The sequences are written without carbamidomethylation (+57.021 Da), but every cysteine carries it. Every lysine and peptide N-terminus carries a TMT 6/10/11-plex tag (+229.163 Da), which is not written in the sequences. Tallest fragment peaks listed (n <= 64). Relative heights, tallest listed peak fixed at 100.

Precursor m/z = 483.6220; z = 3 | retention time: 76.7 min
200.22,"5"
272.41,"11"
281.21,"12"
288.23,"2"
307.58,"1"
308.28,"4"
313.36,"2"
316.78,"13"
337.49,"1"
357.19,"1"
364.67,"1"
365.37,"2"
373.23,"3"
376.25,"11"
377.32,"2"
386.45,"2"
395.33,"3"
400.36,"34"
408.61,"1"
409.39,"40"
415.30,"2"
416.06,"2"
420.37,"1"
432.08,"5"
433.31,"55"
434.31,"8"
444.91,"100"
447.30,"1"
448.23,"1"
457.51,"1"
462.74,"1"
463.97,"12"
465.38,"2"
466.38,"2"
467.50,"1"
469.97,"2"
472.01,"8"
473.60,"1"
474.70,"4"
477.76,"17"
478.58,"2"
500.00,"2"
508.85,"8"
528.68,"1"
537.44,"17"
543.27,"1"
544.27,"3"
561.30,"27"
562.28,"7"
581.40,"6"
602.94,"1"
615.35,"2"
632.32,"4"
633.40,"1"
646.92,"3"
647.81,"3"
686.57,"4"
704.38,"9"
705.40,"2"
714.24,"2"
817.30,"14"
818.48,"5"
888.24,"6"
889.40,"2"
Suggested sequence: FPSASPGSLK [90%]
PTMs: only the fixed ones
Molecular formula: C61[13C]8H111N13[15N]2O18
Share of listed intensity explained: 49%
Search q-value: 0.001
Measured neutral mass: 1447.844 Da
Residues whose order the peaks leave open: F1-S3, S5-L9
Matched peaks: {"y1": 376.25, "y6^2+": 409.39, "y7^2+": 444.91, "b3": 561.30, "b3^2+": 281.21, "b4": 632.32, "b4^2+": 316.78, "b9^2+": 537.44, "p-H2O^3+": 477.76, "y1 isotope": 377.32, "b3 isotope": 562.28}

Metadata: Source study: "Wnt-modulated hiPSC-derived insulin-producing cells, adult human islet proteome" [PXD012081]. Sample organism: Homo sapiens. Recorded for this sample: run type: fraction series; material: hiPSC-derived pancreatic endocrine cells and adult pancreatic islets (mixed in TMT pool); extract: basic pH reversed-phase peptide fraction. Enzymatic digestion was performed using trypsin. Data were collected with CID fragmentation on Orbitrap Fusion. Fragments were measured at unit resolution, so match them within 0.5 m/z.